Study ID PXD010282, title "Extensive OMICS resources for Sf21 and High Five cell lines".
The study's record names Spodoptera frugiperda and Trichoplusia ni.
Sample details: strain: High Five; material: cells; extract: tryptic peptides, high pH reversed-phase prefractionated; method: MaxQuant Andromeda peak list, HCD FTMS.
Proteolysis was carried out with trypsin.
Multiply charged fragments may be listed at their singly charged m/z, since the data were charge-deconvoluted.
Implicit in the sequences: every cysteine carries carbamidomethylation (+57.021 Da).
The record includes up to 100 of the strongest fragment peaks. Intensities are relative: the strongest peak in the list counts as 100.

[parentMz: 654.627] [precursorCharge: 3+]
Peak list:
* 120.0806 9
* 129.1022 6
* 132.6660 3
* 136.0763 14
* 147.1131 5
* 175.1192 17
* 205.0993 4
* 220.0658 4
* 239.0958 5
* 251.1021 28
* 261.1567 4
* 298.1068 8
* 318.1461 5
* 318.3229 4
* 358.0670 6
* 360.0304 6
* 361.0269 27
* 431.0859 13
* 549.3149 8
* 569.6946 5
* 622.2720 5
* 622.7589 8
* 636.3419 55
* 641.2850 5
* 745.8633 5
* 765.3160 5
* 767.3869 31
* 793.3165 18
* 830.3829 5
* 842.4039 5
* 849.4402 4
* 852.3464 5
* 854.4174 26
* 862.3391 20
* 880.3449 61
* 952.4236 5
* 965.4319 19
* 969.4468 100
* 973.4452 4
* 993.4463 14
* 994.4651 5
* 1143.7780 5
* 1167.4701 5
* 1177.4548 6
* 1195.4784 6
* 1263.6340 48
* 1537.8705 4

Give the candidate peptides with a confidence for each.
DYDRNESIN(deam)SMSNFLR (near certain)

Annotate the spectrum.
969.4468: y8
880.3449: b7
636.3419: y5
767.3869: y6
251.1021: a2
854.4174: y7
862.3391: b7-H2O
793.3165: b6
175.1192: y1
136.0763: Imm-Y
120.0806: Imm-F
549.3149: y4
1195.4784: b10
952.4236: y8-NH3
765.3160: a6
842.4039: y14++
852.3464: a7
641.2850: y11-NH3++

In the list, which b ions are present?
b6, b7 and b10.